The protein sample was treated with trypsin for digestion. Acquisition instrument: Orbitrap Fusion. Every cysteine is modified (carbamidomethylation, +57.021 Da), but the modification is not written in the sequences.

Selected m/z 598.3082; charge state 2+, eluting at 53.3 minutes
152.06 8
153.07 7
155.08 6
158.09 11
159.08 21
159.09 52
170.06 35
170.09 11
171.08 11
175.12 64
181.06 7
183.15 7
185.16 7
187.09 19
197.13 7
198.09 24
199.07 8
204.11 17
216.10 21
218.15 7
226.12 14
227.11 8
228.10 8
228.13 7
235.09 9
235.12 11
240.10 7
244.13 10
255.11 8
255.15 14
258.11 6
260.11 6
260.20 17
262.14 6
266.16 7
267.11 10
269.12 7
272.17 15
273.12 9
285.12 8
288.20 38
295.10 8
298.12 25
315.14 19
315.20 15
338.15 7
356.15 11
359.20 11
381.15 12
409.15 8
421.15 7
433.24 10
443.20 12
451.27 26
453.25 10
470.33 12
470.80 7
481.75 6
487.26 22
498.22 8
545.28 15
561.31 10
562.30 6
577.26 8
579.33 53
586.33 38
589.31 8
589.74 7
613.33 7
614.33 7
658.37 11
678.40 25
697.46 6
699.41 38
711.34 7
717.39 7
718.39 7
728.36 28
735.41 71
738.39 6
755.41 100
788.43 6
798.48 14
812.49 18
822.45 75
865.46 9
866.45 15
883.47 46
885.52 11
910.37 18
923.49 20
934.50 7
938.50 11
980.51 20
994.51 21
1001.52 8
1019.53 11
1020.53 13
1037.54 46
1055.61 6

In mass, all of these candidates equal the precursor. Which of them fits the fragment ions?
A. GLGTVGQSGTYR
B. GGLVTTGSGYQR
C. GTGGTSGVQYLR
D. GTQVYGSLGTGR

C: GTGGTSGVQYLR.

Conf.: very strong
Marked peaks: y1-NH3 at 158.09; b2 at 159.08; y1 at 175.12; b3-H2O at 198.09; b3 at 216.10; int(SGV-H2O) at 226.12; int(SGV) at 244.13; b4-H2O at 255.11; b4 at 273.12; y2 at 288.20; b5-H2O at 356.15; y3 at 451.27; y8-H2O 2+ at 453.25; y9-H2O 2+ at 481.75; y4-NH3 at 562.30; y4 at 579.33; p-H2O 2+ at 589.31; y5 at 678.40; y6-NH3 at 718.39; y6 at 735.41; y7 at 822.45; y8 at 923.49; y9 at 980.51; y10-H2O at 1019.53; y10-H2O isotope at 1020.53; y10 at 1037.54
Further peaks fit a co-eluting peptide: NEHKPGNMSVLVQSPR (3+, m/z 598.31): y2 at 272.17; y3 at 359.20; b3 at 381.15; y4 at 487.26; y5 at 586.33; y6 at 699.41; y7 at 798.48